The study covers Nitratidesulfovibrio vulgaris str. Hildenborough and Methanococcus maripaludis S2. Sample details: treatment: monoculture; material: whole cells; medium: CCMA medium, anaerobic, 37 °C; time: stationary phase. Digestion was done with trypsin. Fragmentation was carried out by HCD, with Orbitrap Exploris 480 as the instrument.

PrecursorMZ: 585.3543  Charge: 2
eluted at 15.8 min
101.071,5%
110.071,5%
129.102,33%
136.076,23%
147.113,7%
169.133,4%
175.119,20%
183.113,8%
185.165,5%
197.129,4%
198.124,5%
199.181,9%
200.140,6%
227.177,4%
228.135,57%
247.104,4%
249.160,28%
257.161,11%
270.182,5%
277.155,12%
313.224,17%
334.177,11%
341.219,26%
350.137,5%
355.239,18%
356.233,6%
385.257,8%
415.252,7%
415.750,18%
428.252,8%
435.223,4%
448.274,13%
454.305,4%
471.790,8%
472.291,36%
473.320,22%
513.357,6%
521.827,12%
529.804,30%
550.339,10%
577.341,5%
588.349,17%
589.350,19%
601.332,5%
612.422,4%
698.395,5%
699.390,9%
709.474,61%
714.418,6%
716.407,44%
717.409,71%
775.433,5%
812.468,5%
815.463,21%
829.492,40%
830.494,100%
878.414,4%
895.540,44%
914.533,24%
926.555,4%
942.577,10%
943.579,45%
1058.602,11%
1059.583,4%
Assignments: b3 (228.135), y6 (716.407), y7 (829.492), b4 (341.219), y4 (473.320), y1 (175.119), a4 (313.224), y5 (588.349), y8 (942.577), y8(2+) (471.790), y7(2+) (415.252), a3 (200.140), a2 (101.071), y7-NH3 (812.468), y6-H2O (698.395), int(GVI) (270.182), b5 (454.305)
Proposed peptide: AGVIIQDGIKR, 0.99
PTMs: none
Calculated mass: 1168.6928 Da
Precursor mass error: +1.1 ppm
Stretches of unproven order: A1-V3, G8-K10